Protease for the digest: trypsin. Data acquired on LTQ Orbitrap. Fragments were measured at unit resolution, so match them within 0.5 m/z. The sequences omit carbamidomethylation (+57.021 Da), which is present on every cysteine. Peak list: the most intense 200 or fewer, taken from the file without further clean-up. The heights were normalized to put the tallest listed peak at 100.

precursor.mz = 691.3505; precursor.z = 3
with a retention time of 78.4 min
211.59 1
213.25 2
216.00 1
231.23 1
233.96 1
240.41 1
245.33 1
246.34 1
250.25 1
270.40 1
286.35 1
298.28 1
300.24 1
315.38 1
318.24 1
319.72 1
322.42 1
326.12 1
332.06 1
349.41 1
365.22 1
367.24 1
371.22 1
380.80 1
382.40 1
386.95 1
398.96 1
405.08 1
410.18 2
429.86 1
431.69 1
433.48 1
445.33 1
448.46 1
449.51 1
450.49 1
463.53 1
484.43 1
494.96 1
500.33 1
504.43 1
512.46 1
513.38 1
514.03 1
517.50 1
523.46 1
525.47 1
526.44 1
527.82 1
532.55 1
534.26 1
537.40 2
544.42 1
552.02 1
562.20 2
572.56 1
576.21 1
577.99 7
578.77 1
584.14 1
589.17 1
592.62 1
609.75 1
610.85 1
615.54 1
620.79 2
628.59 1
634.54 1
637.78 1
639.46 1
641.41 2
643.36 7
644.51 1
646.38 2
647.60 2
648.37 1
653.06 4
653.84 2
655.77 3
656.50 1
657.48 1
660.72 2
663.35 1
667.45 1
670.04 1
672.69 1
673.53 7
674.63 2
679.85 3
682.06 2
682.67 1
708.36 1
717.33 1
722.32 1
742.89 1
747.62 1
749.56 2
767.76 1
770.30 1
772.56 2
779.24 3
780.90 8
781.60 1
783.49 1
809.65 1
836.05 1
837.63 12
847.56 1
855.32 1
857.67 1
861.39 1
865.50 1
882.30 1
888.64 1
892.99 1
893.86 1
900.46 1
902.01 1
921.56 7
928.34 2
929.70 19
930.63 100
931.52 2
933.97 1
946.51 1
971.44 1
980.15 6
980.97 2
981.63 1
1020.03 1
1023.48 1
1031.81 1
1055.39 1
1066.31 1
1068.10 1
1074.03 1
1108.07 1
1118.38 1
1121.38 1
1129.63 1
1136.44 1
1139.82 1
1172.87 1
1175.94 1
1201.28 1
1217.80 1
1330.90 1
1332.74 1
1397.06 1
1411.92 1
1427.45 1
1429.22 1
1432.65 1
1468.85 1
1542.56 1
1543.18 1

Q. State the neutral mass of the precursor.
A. 2071.030 Da. Working: subtract the proton mass 1.00728 from the m/z, then multiply by 3.

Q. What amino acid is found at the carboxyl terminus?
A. Arginine [R].

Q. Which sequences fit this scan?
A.
1. IVGELEQMVSEDVPLDHR(+6.02) (0.99)

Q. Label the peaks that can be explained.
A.
930.63  y16++
837.63  y14++
780.90  y13++
921.56  y16-H2O++
643.36  y5+
577.99  y10-H2O++
980.15  y17++
537.40  y9++
644.51  y5+ M+1